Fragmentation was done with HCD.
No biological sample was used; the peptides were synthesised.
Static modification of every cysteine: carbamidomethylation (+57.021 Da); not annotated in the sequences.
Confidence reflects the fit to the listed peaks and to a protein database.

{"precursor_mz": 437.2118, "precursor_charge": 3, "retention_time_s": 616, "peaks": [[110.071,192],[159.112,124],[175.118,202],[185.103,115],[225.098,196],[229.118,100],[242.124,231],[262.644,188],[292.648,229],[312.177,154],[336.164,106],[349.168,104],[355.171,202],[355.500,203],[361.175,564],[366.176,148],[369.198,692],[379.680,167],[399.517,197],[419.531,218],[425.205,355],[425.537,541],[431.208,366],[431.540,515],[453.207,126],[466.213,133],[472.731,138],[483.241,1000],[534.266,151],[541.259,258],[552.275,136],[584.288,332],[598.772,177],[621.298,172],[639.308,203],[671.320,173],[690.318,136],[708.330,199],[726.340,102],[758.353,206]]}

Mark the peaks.
y1 +R = 175.12, y2 +H = 312.18, y3 +G = 369.20, y3^2 = 185.10, y4 +N = 483.24, y4^2 = 242.12, y5 +T = 584.29, y5^2 = 292.65, y6 +S = 671.32, y6^2 = 336.16, y7 +S = 758.35, y7^2 = 379.68, y9^2 +SV = 472.73, y10^2 +H = 541.26, y10^3 = 361.18, y11^2 +D = 598.77, y11^3 = 399.52, b2 +LD = 229.12, b3 +H = 366.18, b4 +S = 453.21, b5 +V = 552.28, b6 +S = 639.31, b7 +S = 726.34, y4-NH3 = 466.21, b5-H2O = 534.27, b6-H2O = 621.30, b7-H2O = 708.33, precursor-H2O^3 = 431.21, precursor-NH3^3 = 431.54, internal-HS = 225.10, imm H = 110.07

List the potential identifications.
LDHSVSSTNGHR [secure]